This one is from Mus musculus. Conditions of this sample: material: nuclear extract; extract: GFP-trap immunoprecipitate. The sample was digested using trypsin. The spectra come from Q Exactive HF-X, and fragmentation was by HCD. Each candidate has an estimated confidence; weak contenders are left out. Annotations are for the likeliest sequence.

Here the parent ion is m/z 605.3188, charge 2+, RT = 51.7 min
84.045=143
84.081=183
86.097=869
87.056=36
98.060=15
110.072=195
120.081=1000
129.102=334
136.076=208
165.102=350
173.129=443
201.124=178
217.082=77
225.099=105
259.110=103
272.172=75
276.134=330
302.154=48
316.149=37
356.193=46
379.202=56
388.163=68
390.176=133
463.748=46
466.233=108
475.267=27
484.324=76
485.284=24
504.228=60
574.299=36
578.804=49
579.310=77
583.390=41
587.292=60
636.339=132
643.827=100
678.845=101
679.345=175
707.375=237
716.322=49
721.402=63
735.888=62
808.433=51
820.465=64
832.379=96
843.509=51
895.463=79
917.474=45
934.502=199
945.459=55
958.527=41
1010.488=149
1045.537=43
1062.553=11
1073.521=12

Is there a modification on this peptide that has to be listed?
No.

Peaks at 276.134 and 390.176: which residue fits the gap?
The two peaks differ by 114.042; this matches asparagine (N), residue mass 114.043.

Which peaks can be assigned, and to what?
84.045 Imm-Q-NH3 | 84.081 Imm-K-NH3 | 86.097 Imm-L/I | 87.056 Imm-N | 120.081 Imm-F | 129.102 y1-H2O | 259.110 b2-NH3 | 276.134 b2 | 356.193 int. QNI | 379.202 y3 | 390.176 b3 | 466.233 y4 | 574.299 b5 | 636.339 y6 | 707.375 y7 | 820.465 y8 | 917.474 y9-NH3 | 934.502 y9 | 1045.537 y10-NH3 | 1062.553 y10

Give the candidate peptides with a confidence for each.
1. FQNIAGLSTMK - very strong
Probably co-isolated: SLDSSAFQISR, charge 2, m/z 605.81; its peaks: 201.124 b2 | 316.149 b3 | 721.402 y6 | 808.433 y7 | 895.463 y8 | 1010.488 y9